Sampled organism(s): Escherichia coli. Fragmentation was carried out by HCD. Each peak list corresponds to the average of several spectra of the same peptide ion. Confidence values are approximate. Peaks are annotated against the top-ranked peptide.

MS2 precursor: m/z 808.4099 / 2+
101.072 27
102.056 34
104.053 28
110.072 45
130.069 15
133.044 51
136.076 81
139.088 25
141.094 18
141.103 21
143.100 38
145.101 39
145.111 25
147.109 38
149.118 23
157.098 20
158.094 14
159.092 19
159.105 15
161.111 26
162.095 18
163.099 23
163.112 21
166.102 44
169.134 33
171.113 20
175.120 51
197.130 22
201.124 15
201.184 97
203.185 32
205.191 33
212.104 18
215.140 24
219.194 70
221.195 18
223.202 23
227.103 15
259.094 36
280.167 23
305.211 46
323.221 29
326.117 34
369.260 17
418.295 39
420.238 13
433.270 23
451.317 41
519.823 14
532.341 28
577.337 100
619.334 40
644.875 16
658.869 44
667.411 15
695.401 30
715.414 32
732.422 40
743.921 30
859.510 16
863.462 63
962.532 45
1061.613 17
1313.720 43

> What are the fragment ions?
326.117  y2
433.270  b1
619.334  b3
732.422  b4
863.462  b5
962.532  b6
1061.613  b7
101.072  immonium Q
104.053  immonium M
133.044  immonium C(cam)
305.211  whole tag

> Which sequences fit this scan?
{"(itraq8)-QADLMVVAGTC(cam)F": 0.99}

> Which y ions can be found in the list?
y2.

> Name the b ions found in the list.
b1, b3, b4, b5, b6 and b7.

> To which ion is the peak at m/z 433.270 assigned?
The signal at m/z 433.270 is annotated b1: the first residue (Q), charge 1+.

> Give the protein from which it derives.
NADH-quinone oxidoreductase subunit B (nuoB, P0AFC7), residues 92 to 103.